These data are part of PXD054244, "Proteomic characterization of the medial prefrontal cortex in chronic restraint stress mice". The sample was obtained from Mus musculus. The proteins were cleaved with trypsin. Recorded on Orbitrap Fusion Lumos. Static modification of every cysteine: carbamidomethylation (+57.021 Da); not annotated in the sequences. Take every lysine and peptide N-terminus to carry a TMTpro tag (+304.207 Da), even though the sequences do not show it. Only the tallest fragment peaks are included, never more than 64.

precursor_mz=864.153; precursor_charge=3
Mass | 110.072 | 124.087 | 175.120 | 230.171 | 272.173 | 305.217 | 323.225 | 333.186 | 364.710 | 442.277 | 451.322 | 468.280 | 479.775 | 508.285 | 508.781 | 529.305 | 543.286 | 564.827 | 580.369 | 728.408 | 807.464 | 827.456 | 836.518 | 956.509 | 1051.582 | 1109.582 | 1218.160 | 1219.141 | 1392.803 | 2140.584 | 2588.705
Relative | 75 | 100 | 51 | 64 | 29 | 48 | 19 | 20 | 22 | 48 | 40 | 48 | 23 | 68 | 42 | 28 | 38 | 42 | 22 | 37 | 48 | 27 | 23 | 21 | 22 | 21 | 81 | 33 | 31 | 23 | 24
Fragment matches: 110.072 immonium H, 175.120 y1, 305.217 cleaved tag, 364.710 b4 2+, 442.277 b1, 529.305 b2, 543.286 b7 2+, 728.408 b4, 827.456 b5, 836.518 y4, 956.509 b6, 1392.803 y9
Rank 1: HSQAVEELADQLEQTKR - 90%
Modifications: only the fixed ones | Formula: C98[13C]14H186N28[15N]4O37 | Calculated monoisotopic mass: 2589.4008 Da | Matched intensity: 37% | Protein's organism: Mus musculus | Residues the ladder does not order: Q3-A4, A9-E13, Q14-K16